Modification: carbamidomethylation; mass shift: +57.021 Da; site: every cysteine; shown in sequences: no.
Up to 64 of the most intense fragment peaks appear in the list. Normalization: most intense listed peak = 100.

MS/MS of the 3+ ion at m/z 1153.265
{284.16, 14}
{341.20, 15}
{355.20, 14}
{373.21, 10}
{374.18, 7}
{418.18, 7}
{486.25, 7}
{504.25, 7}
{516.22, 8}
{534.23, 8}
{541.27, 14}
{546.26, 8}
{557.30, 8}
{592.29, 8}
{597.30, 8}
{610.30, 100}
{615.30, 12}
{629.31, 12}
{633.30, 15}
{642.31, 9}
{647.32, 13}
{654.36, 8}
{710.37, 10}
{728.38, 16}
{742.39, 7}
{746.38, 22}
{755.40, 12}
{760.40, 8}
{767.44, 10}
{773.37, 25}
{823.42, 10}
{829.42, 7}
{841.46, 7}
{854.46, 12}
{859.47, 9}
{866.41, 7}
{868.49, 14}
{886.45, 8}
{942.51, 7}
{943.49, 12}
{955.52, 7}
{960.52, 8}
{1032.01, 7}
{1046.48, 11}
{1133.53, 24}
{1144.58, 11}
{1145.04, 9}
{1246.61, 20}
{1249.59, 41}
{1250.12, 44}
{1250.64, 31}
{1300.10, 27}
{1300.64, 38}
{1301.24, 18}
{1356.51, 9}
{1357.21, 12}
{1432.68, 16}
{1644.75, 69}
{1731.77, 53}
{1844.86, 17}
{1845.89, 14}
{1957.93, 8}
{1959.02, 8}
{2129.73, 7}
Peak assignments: y3 +HGK = 341.20, y6 +PGD = 610.30, y7 +Y = 773.37, y8 +L = 886.45, y9 +C = 1046.48, y10 +S = 1133.53, y11 +L = 1246.61, y16²⁺ = 866.41, b4 = 373.21, b5 +M = 504.25, b6 +E = 633.30, b7 +L = 746.38, b8 +I = 859.47, b9 +T = 960.52, y6-H2O = 592.29, y11-NH3²⁺ = 615.30, b3-H2O = 284.16, b4-H2O = 355.20, b5-H2O = 486.25, b7-H2O = 728.38, b8-H2O = 841.46, b9-H2O = 942.51, int MEL = 374.18, int PISAGD = 541.27
Interpretation: VTTAMELITPISAGDLLSPDSVLSCLYPGDHGK
Match probability: 99%
Runners-up: none
Formula: C151H245N37O51S2 | Intensity explained: 38% | Backbone bonds with an ion: 14 of 32 | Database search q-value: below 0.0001 | Taxon: Homo sapiens | Measured neutral mass: 3456.773 Da | Residues whose order the peaks leave open: V1-A4, P10-L17, S18-V22, P28-D30, H31-K33

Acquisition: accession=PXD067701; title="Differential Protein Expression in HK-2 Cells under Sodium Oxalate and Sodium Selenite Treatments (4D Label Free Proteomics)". The origin of the sample is Homo sapiens. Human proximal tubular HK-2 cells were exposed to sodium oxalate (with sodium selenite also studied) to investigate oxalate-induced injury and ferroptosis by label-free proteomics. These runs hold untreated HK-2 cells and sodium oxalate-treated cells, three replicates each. Recorded for this sample: strain: HK-2; material: cells. The protein sample was treated with trypsin for digestion. Data were collected with HCD fragmentation on Q Exactive.